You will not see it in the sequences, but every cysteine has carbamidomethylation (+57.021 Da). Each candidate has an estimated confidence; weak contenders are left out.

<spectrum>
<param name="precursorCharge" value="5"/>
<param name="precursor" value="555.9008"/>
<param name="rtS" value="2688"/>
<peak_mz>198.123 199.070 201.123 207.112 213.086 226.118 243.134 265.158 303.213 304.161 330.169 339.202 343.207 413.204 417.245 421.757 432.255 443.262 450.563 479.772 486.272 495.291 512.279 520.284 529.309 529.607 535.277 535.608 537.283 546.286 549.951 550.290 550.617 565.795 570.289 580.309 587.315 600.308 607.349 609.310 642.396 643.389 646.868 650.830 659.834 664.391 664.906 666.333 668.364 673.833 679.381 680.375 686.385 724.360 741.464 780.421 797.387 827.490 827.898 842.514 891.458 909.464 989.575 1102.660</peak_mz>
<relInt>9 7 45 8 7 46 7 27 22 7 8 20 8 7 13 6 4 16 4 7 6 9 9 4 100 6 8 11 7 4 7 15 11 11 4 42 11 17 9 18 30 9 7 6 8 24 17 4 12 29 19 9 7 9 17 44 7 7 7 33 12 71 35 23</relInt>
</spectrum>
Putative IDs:
- KKKIEEAMDGSETPQLFTVLPEKR with an M+1 precursor (prob. 0.90)
Modified residues: none | Elemental formula: C122H204N32O39S | Theoretical neutral mass: 2773.4684 Da | Bond coverage: 15 of 23 | Protein match: Splicing factor 3B subunit 2 (SF3B2, Q13435)
Peak assignments: y2 +KR 303.213 | y3 +E 432.255 | y4 +P 529.309 | y4++ 265.158 | y5 +L 642.396 | y6 +V 741.464 | y7 +T 842.514 | y7++ 421.757 | y8 +F 989.575 | y8++ 495.291 | y9 +L 1102.660 | y11++ +PQ 664.391 | y11+++ 443.262 | b7 827.490 | b8++ +M 479.772 | b9++ +D 537.283 | b10++ +G 565.795 | b11++ +S 609.310 | b12++ +E 673.833 | b13++ +T 724.360 | y4-NH3 512.279 | y10-NH3++ 607.349 | b11-H2O++ 600.308 | b15-H2O++ 827.898 | internal-PQ-CO 198.123 | internal-TV 201.123 | internal-PQ 226.118 | internal-IE 243.134 | internal-PQL 339.202 | internal-PQLF 486.272 | internal-PQLFT 587.315 | internal-PQLFTV 686.385

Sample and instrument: The sample derives from Homo sapiens. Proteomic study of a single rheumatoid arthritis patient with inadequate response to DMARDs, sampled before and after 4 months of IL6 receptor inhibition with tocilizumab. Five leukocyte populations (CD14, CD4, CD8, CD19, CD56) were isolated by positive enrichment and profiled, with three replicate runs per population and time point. The sample: clinical group: rheumatoid arthritis; material: CD14+ monocytes; method: LC-MS/MS Q Exactive. Proteolysis was carried out with trypsin. MS2 fragmentation method: HCD.